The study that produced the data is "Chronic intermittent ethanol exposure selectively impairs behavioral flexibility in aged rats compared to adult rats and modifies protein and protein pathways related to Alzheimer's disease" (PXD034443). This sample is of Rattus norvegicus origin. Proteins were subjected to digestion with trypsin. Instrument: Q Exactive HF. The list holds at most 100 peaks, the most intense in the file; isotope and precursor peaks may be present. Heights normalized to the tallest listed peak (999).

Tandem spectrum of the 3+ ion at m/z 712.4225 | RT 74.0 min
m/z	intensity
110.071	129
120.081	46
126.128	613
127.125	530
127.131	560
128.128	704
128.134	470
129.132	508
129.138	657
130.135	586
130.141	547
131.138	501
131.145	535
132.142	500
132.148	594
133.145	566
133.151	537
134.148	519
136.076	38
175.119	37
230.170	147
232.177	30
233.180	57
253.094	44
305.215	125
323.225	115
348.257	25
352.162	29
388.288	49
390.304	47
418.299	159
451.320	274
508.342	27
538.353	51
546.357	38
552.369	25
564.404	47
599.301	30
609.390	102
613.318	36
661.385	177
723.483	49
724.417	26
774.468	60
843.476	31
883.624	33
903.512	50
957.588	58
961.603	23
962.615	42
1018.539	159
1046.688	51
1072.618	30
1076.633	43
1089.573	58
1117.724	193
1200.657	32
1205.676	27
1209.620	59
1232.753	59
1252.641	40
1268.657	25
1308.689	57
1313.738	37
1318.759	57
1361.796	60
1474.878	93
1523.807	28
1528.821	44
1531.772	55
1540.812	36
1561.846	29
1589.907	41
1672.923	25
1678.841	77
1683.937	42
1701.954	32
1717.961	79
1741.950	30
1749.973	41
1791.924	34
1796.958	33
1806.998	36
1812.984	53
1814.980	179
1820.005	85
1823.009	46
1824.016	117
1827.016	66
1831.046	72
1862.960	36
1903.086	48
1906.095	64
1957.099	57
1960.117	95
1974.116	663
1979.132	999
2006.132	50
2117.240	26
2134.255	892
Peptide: (tmtpro)-LQDIEDAYK(tmtpro)K(tmtpro)
ID confidence: very strong, 99%
Other candidates: none
PTMs: a TMTpro tag on the N-terminus, a TMTpro tag on K9 and a TMTpro tag on K10
Formula: C78[13C]21H162N16[15N]6O28
Calculated monoisotopic mass: 2134.2456 Da
Mass error: +0.1 ppm
Matched intensity: 65%
Backbone bonds with an ion: 9 of 9
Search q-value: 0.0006
Specificity: one end was not made by the enzyme
What each peak is: 126.128 -> reporter ion, 127.125 -> reporter ion, 127.131 -> reporter ion, 128.128 -> reporter ion, 128.134 -> reporter ion, 129.132 -> reporter ion, 129.138 -> reporter ion, 130.135 -> reporter ion, 130.141 -> reporter ion, 131.138 -> reporter ion, 131.145 -> reporter ion, 132.142 -> reporter ion, 132.148 -> reporter ion, 133.145 -> reporter ion, 133.151 -> reporter ion, 134.148 -> reporter ion, 136.076 -> immonium Y, 305.215 -> cleaved tag, 390.304 -> a_1, 418.299 -> b_1, 451.320 -> y_1, 546.357 -> b_2, 661.385 -> b_3, 774.468 -> b_4, 883.624 -> y_2, 903.512 -> b_5, 1018.539 -> b_6, 1046.688 -> y_3, 1089.573 -> b_7, 1117.724 -> y_4, 1232.753 -> y_5, 1252.641 -> b_8, 1361.796 -> y_6, 1474.878 -> y_7, 1589.907 -> y_8, 1717.961 -> y_9